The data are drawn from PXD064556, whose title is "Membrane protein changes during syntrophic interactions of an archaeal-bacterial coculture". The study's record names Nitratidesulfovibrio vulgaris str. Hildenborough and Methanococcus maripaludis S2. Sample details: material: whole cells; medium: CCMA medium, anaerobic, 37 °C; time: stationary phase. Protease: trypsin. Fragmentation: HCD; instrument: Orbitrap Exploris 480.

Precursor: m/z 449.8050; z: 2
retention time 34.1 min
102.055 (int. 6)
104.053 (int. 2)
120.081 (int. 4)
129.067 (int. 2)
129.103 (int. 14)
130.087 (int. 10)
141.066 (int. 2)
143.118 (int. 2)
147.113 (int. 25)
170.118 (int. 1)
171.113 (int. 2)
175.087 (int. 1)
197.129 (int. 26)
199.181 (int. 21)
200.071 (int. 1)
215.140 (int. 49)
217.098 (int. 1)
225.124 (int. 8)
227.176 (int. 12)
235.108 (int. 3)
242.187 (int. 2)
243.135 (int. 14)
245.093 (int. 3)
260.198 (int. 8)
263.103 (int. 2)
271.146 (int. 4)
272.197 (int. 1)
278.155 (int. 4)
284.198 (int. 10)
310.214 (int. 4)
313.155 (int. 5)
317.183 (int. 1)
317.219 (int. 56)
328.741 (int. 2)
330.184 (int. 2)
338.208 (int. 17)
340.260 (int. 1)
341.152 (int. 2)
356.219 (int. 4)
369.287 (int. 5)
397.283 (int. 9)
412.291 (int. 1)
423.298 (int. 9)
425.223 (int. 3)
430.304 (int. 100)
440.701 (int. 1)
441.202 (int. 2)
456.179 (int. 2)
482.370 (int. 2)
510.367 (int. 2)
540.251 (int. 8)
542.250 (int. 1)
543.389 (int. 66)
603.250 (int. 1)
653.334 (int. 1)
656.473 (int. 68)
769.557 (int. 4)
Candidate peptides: {"ELLIIGLK": "99%"}
Mods: none | Mass error: +6.2 ppm | Explained intensity: 82% | Bonds covered: 7 of 7 | Protein match: Hydroxylamine reductase (hcp, P31101) | Residues: 149-156 | Order taken from the database: none
Marked peaks: 102.055 [a1]; 129.103 [y1-18]; 130.087 [y1-17]; 143.118 [int. IG-28]; 147.113 [y1]; 171.113 [int. IG]; 199.181 [int. LL-28]; 215.140 [a2]; 225.124 [b2-18]; 227.176 [int. LL]; 242.187 [y2-18]; 243.135 [b2]; 260.198 [y2]; 272.197 [y5^2]; 284.198 [int. IIG]; 317.219 [y3]; 328.741 [y6^2]; 338.208 [b3-18]; 340.260 [int. LLI]; 356.219 [b3]; 397.283 [int. LIIG]; 412.291 [y4-18]; 430.304 [y4]; 543.389 [y5]; 656.473 [y6]; 769.557 [y7]